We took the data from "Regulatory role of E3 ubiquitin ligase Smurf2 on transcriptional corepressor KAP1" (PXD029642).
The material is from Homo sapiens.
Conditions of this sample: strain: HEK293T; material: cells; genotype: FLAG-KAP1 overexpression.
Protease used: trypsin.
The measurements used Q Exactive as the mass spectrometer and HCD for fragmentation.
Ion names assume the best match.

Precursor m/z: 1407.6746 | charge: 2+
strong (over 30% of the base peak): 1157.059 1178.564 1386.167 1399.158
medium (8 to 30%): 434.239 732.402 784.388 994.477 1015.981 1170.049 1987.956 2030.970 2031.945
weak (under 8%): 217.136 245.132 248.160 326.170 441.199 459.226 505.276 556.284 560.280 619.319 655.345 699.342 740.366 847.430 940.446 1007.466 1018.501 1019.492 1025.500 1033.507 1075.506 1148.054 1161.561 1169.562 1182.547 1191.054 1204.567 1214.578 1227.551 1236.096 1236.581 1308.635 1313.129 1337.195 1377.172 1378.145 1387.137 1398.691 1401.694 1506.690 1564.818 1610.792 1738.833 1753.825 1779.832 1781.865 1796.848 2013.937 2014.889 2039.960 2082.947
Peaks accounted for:
- y2 +TK, 248.160
- y3 +W, 434.239
- y4 +A, 505.276
- y5 +N, 619.319
- y6 +L, 732.402
- y7 +D, 847.430
- y8 +W, 1033.507
- y9 +Q, 1161.561
- y10 +F, 1308.635
- y11 2+ +K(carb), 740.366
- y12 +M, 1610.792
- y14 +GE, 1796.848
- y16 +PH, 2030.970
- y16 2+, 1015.981
- y19 2+ +PVE, 1178.564
- b2 +MI, 245.132
- b4 +VD, 459.226
- b5 +P, 556.284
- b6 +V, 655.345
- b7 +E, 784.388
- b9 +PH, 1018.501
- b11 +GE, 1204.567
- b13 +MK(carb), 1506.690
- b17, 2082.947
- b20 2+ +LNA, 1191.054
- y14-NH3, 1779.832
- y16-NH3, 2013.937
- y16-NH3 2+, 1007.466
- y19-H2O 2+, 1169.562
- y19-NH3 2+, 1170.049
- y20-NH3 2+, 1227.551
- b20-NH3 2+, 1182.547
- a2, 217.136
- p-NH3 2+, 1399.158
- int(PVE), 326.170
- int(DPVE), 441.199
- int(PVEPH), 560.280
Sequence: MIVDPVEPHGEMK(carb)FQWDLNAWTK
ID confidence: 90%
PTMs: carbamylation on K13 | Theoretical neutral mass: 2813.3305 Da | Cleavages seen: 17 of 22 | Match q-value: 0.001 | From protein: Transcription intermediary factor 1-beta (TRIM28, Q13263) | Position in protein: 378-400 | Observed mass: 2813.335 Da